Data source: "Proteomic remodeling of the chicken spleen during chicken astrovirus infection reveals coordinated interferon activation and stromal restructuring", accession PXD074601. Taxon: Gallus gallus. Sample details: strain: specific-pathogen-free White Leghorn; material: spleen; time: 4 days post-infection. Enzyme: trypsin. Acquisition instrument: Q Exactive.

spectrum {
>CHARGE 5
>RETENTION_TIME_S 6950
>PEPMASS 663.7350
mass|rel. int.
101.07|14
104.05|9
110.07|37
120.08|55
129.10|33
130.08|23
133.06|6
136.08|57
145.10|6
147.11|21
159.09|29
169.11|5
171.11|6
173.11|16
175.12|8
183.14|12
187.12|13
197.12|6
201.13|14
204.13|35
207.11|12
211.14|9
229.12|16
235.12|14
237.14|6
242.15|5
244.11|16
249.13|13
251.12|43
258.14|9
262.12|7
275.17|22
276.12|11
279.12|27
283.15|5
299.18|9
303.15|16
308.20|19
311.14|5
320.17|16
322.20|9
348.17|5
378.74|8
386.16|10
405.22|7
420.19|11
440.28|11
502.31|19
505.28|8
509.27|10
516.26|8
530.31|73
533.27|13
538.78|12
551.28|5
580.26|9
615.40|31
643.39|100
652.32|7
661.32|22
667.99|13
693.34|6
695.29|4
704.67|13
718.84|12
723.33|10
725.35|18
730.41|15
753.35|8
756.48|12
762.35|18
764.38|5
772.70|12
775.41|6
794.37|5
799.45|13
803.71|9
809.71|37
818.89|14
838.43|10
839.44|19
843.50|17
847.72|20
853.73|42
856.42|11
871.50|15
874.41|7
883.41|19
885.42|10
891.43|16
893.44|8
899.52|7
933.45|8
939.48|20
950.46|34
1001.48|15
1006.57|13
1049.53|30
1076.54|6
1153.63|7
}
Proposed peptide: YRPLILDQWQHVELSDGTSHTITDAYAGK
How sure: 99%
Also possible: nothing close
Modifications: none; Formula: C148H224N40O47; Explained intensity: 52%; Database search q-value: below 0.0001; Protein match: Ciliary neurotrophic factor receptor subunit alpha (CNTFR, P51641); Residues: 244-272; Precursor neutral mass: 3313.639 Da; Order taken from the database: Y1-R2, P3-L4, W9-Q10, H11-V12, G17-S19, T23-D24, A25-Y26
What each peak is: {"101.07": "immonium Q", "110.07": "immonium H", "136.08": "immonium Y", "147.11": "y1", "159.09": "immonium W", "201.13": "internal LS", "204.13": "y2", "229.12": "internal LD", "237.14": "internal HV", "275.17": "y3", "303.15": "b2-NH3", "320.17": "b2", "322.20": "b5²⁺", "378.74": "b6²⁺", "502.31": "a4", "509.27": "y5", "530.31": "b4", "538.78": "y10²⁺", "551.28": "internal WQHV", "580.26": "internal QWQH", "615.40": "a5", "643.39": "b5", "652.32": "y13-H2O²⁺", "661.32": "y13²⁺", "667.99": "y19³⁺", "718.84": "y14²⁺", "725.35": "y7", "753.35": "y15-H2O²⁺", "756.48": "b6", "762.35": "y15²⁺", "772.70": "y21³⁺", "775.41": "b12²⁺", "818.89": "y16²⁺", "838.43": "y8", "853.73": "y23³⁺", "871.50": "b7", "874.41": "y17-H2O²⁺", "883.41": "y17²⁺", "891.43": "y24³⁺", "939.48": "y9", "1001.48": "y19²⁺", "1076.54": "y10"}